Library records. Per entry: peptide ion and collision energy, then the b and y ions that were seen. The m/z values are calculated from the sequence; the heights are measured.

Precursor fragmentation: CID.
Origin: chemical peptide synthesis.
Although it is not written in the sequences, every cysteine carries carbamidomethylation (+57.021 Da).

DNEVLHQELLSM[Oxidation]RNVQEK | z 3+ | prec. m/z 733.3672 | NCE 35
230.077,5 <b2>
252.145,1 <y4^2+>
276.155,1 <y2>
309.166,1 <y5^2+>
354.669,1 <b6^2+>
359.120,17 <b3>
387.217,2 <y6^2+>
404.214,1 <y3>
458.188,8 <b4>
460.735,1 <y7^2+>
483.220,1 <b8^2+>
503.282,1 <y4>
504.251,4 <y8^2+>
539.762,1 <b9^2+>
560.793,3 <y9^2+>
571.272,4 <b5>
596.304,1 <b10^2+>
617.325,14 <y5>
617.335,14 <y10^2+>
639.820,1 <b11^2+>
681.856,9 <y11^2+>
708.331,12 <b6>
745.885,16 <y12^2+>
773.426,2 <y6>
791.388,2 <b13^2+>
814.415,93 <y13^2+>
836.390,4 <b7>
848.410,4 <b14^2+>
870.957,100 <y14^2+>
897.944,10 <b15^2+>
920.462,44 <y7>
920.491,44 <y15^2+>
961.973,17 <b16^2+>
965.432,8 <b8>
985.012,20 <y16^2+>
1007.494,5 <y8>
1026.494,22 <b17^2+>
1042.034,1 <y17^2+>
1078.516,3 <b9>
1120.578,1 <y9>
1191.600,3 <b10>
1233.662,1 <y10>
1278.632,1 <b11>
1362.705,1 <y11>
1425.668,1 <b12>
1490.763,1 <y12>

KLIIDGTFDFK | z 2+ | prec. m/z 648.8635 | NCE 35
242.186,8 <b2>
292.194,1 <b5^2+>
294.181,50 <y2>
329.166,2 <y5^2+>
355.270,12 <b3>
357.676,3 <y6^2+>
371.229,3 <b7^2+>
409.208,5 <y3>
415.190,2 <y7^2+>
468.354,17 <b4>
502.277,30 <b9^2+>
528.274,4 <y9^2+>
556.277,6 <y4>
583.381,36 <b5>
584.816,28 <y10^2+>
640.403,84 <b6>
657.324,3 <y5>
714.346,48 <y6>
741.451,4 <b7>
829.373,34 <y7>
888.519,5 <b8>
942.457,45 <y8>
1003.546,100 <b9>
1055.541,48 <y9>
1150.614,14 <b10>
1168.625,40 <y10>

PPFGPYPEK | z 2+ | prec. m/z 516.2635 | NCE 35
147.113,2 <y1>
195.113,3 <b2>
268.639,1 <y4^2+>
276.155,4 <y2>
317.166,3 <y5^2+>
342.181,4 <b3>
345.676,1 <y6^2+>
373.208,35 <y3>
399.203,5 <b4>
419.211,4 <y7^2+>
467.737,100 <y8^2+>
496.255,1 <b5>
536.271,1 <y4>
633.324,9 <y5>
659.319,64 <b6>
690.346,25 <y6>
756.372,8 <b7>
837.414,25 <y7>
885.414,72 <b8>
934.467,41 <y8>

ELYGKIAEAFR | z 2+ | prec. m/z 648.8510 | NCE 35
243.134,7 <b2>
296.160,1 <b5^2+>
297.156,1 <y5^2+>
322.187,4 <y2>
353.698,1 <y6^2+>
388.221,7 <b7^2+>
393.224,26 <y3>
406.197,3 <b3>
417.745,6 <y7^2+>
446.256,11 <y8^2+>
463.219,4 <b4>
488.261,1 <b9^2+>
522.267,20 <y4>
527.788,81 <y9^2+>
561.795,1 <b10^2+>
584.330,26 <y10^2+>
591.314,6 <b5>
593.304,80 <y5>
704.398,15 <b6>
706.388,100 <y6>
775.435,6 <b7>
834.483,17 <y7>
891.505,51 <y8>
904.477,10 <b8>
975.515,2 <b9>
1054.568,23 <y9>
1122.583,3 <b10>
1167.652,1 <y10>

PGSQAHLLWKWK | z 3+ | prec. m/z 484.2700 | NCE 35
147.113,2 <y1>
155.081,3 <b2>
167.100,1 <y2^2+>
231.147,1 <y3^2+>
242.114,2 <b3>
289.638,55 <b6^2+>
324.187,2 <y4^2+>
333.192,18 <y2>
346.180,54 <b7^2+>
370.172,4 <b4>
380.729,4 <y5^2+>
402.722,20 <b8^2+>
437.271,17 <y6^2+>
441.209,13 <b5>
461.287,6 <y3>
495.761,4 <b9^2+>
505.800,6 <y7^2+>
541.319,7 <y8^2+>
578.268,51 <b6>
605.348,3 <y9^2+>
647.366,38 <y4>
648.864,30 <y10^2+>
652.849,41 <b11^2+>
677.375,100 <y11^2+>
691.352,12 <b7>
760.450,38 <y5>
804.436,9 <b8>
873.535,14 <y6>
990.516,9 <b9>
1010.593,1 <y7>
1081.630,1 <y8>
1118.611,1 <b10>
1209.689,1 <y9>

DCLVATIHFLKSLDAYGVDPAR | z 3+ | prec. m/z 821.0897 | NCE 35
246.156,1 <y2>
276.065,11 <b2>
279.156,1 <y5^2+>
307.666,1 <y6^2+>
343.209,45 <y3>
389.149,21 <b3>
389.198,21 <y7^2+>
455.726,1 <b8^2+>
458.236,5 <y4>
482.230,1 <y9^2+>
488.217,14 <b4>
557.304,12 <y5>
559.254,10 <b5>
582.288,2 <y11^2+>
585.802,1 <b10^2+>
614.326,58 <y6>
646.336,11 <y12^2+>
649.850,3 <b11^2+>
660.302,8 <b6>
693.366,12 <b12^2+>
702.878,12 <y13^2+>
749.908,17 <b13^2+>
773.386,7 <b7>
776.412,16 <y14^2+>
777.389,45 <y7>
807.421,48 <b14^2+>
842.940,11 <b15^2+>
844.941,28 <y15^2+>
848.426,32 <y8>
901.483,17 <y16^2+>
910.445,14 <b8>
924.472,24 <b16^2+>
952.007,33 <y17^2+>
952.982,19 <b17^2+>
963.453,38 <y9>
987.526,100 <y18^2+>
1002.517,18 <b18^2+>
1037.060,76 <y19^2+>
1057.514,8 <b9>
1060.030,82 <b19^2+>
1076.537,8 <y10>
1093.602,46 <y20^2+>
1108.556,4 <b20^2+>
1144.075,2 <b21^2+>
1163.569,14 <y11>
1170.598,33 <b10>
1291.664,4 <y12>
1298.693,3 <b11>
1385.725,1 <b12>
1404.748,1 <y13>
1498.809,2 <b13>
1551.817,1 <y14>
1613.836,1 <b14>
1684.873,1 <b15>

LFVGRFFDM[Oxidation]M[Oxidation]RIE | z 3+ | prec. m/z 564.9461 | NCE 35
261.145,8 <y2>
261.160,8 <b2>
282.644,1 <y4^2+>
287.179,1 <b5^2+>
356.162,1 <y5^2+>
360.228,1 <b3>
413.675,1 <y6^2+>
417.246,1 <y3>
417.250,1 <b4>
434.247,1 <b7^2+>
487.210,1 <y7^2+>
491.761,1 <b8^2+>
565.279,1 <b9^2+>
573.351,1 <b5>
638.794,1 <y9^2+>
638.796,1 <b10^2+>
667.305,11 <y10^2+>
711.316,1 <y5>
716.839,100 <y11^2+>
716.847,100 <b11^2+>
720.419,1 <b6>
773.389,3 <b12^2+>
790.373,8 <y12^2+>
826.343,1 <y6>
867.488,1 <b7>
973.412,1 <y7>
982.515,1 <b8>
1120.480,1 <y8>
1129.550,1 <b9>

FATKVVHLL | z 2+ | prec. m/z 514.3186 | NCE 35
219.113,11 <b2>
241.160,1 <y4^2+>
245.186,16 <y2>
274.166,1 <b5^2+>
290.694,1 <y5^2+>
320.160,5 <b3>
354.742,1 <y6^2+>
382.245,14 <y3>
392.229,75 <b7^2+>
405.266,20 <y7^2+>
440.784,11 <y8^2+>
448.771,100 <b8^2+>
481.313,36 <y4>
547.324,4 <b5>
580.382,9 <y5>
646.392,10 <b6>
708.477,5 <y6>
783.451,33 <b7>
809.524,16 <y7>
880.561,3 <y8>
896.535,1 <b8>

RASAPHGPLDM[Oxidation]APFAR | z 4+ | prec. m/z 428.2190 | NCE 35
158.092,1 <b3^2+>
175.119,1 <y1>
197.116,1 <y3^2+>
226.454,1 <b7^3+>
228.146,1 <b2>
242.137,1 <b5^2+>
245.642,39 <y4^2+>
246.156,13 <y2>
281.161,4 <y5^2+>
296.500,1 <b9^3+>
310.667,1 <b6^2+>
315.178,1 <b3>
334.842,1 <b10^3+>
339.178,1 <b7^2+>
354.679,3 <y6^2+>
383.854,100 <b11^3+>
386.215,1 <b4>
387.704,1 <b8^2+>
393.224,8 <y3>
407.533,73 <b12^3+>
412.192,10 <y7^2+>
439.884,1 <b13^3+>
444.246,3 <b9^2+>
483.267,1 <b5>
490.277,94 <y4>
501.759,13 <b10^2+>
512.586,1 <b15^3+>
517.260,1 <y9^2+>
518.589,1 <y15^3+>
545.771,1 <y10^2+>
561.314,8 <y5>
575.277,100 <b11^2+>
610.796,59 <b12^2+>
614.301,1 <y11^2+>
620.326,1 <b6>
659.322,1 <b13^2+>
677.348,1 <b7>
698.346,1 <y13^2+>
708.350,1 <y6>
732.856,1 <b14^2+>
768.375,1 <b15^2+>
777.380,1 <y15^2+>
823.377,1 <y7>
887.485,1 <b9>

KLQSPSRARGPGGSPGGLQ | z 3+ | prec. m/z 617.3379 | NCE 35
242.186,1 <b2>
260.160,1 <y2>
317.182,1 <y3>
370.245,1 <b3>
374.203,1 <y4>
457.277,1 <b4>
471.256,3 <y5>
491.757,1 <y11^2+>
512.804,1 <b9^2+>
527.275,1 <y12^2+>
541.315,1 <b10^2+>
554.330,1 <b5>
558.288,1 <y6>
589.841,1 <b11^2+>
648.842,1 <y14^2+>
690.379,5 <b14^2+>
697.368,2 <y15^2+>
738.905,1 <b15^2+>
740.884,7 <y16^2+>
767.416,6 <b16^2+>
769.384,1 <y9>
795.927,31 <b17^2+>
804.914,22 <y17^2+>
826.405,1 <y10>
852.469,100 <b18^2+>
861.456,34 <y18^2+>
868.500,1 <b8>
982.506,1 <y11>
1024.601,1 <b9>
1053.544,1 <y12>
1235.697,1 <b12>

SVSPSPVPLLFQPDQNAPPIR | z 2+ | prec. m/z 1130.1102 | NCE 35
371.193,1 <b4>
385.256,1 <y3>
458.225,1 <b5>
482.309,20 <y4>
553.346,3 <y5>
555.277,1 <b6>
568.296,1 <y10^2+>
654.346,12 <b7>
667.389,4 <y6>
698.373,1 <y12^2+>
751.398,1 <b8>
754.915,1 <y13^2+>
795.447,17 <y7>
803.441,14 <y14^2+>
864.483,8 <b9>
901.502,23 <y16^2+>
910.474,3 <y8>
945.018,3 <y17^2+>
977.567,12 <b10>
993.544,100 <y18^2+>
1007.527,61 <y9>
1086.594,1 <y20^2+>
1135.585,6 <y10>
1252.694,22 <b12>
1282.654,26 <y11>
1349.746,1 <b13>
1395.738,16 <y12>
1464.773,5 <b14>
1508.822,2 <y13>
1592.832,3 <b15>
1605.875,80 <y14>
1704.943,1 <y15>
1706.875,2 <b16>
1777.912,15 <b17>
1801.996,5 <y16>
1874.965,1 <b18>
1889.028,1 <y17>
1986.081,1 <y18>

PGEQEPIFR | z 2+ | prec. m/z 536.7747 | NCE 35
155.081,3 <b2>
175.119,9 <y1>
266.666,3 <y4^2+>
284.124,30 <b3>
322.187,17 <y2>
331.187,3 <y5^2+>
395.216,13 <y6^2+>
412.183,25 <b4>
435.271,7 <y3>
459.738,1 <y7^2+>
488.248,2 <y8^2+>
532.324,100 <y4>
541.225,2 <b5>
638.278,4 <b6>
661.367,55 <y5>
751.362,9 <b7>
789.425,70 <y6>
898.430,12 <b8>
918.468,26 <y7>
975.489,51 <y8>

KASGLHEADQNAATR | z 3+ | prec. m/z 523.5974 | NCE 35
174.106,1 <y3^2+>
175.119,5 <y1>
200.139,4 <b2>
209.624,1 <y4^2+>
229.142,1 <b5^2+>
266.646,1 <y5^2+>
276.167,13 <y2>
287.171,1 <b3>
297.672,27 <b6^2+>
330.675,6 <y6^2+>
347.204,49 <y3>
362.193,46 <b7^2+>
388.188,3 <y7^2+>
397.711,47 <b8^2+>
418.241,50 <y4>
423.707,3 <y8^2+>
455.225,100 <b9^2+>
457.277,19 <b5>
488.228,13 <y9^2+>
532.284,58 <y5>
556.758,39 <y10^2+>
576.276,41 <b11^2+>
594.336,40 <b6>
611.794,25 <b12^2+>
613.300,5 <y11^2+>
641.810,15 <y12^2+>
647.313,11 <b13^2+>
660.342,69 <y6>
685.326,97 <y13^2+>
697.837,6 <b14^2+>
723.378,8 <b7>
775.369,60 <y7>
794.416,4 <b8>
846.406,62 <y8>
909.442,11 <b9>
975.449,25 <y9>
1037.501,2 <b10>
1112.508,2 <y10>
1151.544,1 <b11>
1222.581,1 <b12>
1225.592,1 <y11>
1282.613,1 <y12>